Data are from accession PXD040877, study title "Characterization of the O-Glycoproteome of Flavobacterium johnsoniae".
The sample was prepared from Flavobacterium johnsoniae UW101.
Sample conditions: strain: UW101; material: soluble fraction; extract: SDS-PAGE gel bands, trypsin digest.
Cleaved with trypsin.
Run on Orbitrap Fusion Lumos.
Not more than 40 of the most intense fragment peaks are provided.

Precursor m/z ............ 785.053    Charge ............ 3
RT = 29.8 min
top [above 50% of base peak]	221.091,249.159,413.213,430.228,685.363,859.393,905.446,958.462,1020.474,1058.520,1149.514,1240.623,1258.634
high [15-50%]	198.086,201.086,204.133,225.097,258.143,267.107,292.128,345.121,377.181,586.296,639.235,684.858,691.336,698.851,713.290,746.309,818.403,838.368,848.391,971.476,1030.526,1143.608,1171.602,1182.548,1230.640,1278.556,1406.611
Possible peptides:
* YLDGNREPIISHVISMDHEK - 0.90
Modifications: none
Molecular formula: C102H161N29O33S
Calculated mass: 2352.1532 Da
Bond coverage: 8 of 19
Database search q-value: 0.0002
From protein: DNA gyrase subunit B (gyrB, A5FHP2)
Precursor neutral mass: 2352.137 Da
Peaks accounted for: 1258.634 (b(11)) | 859.393 (y(7)) | 1240.623 (b(11)-H2O) | 1058.520 (b(9)) | 249.159 (a(2)) | 413.213 (y(3)) | 958.462 (y(8)) | 1030.526 (a(9)) | 1171.602 (b(10)) | 746.309 (y(6)) | 848.391 (b(7)) | 1143.608 (a(10)) | 1230.640 (a(11)) | 258.143 (y(2)-H2O) | 1182.548 (y(10))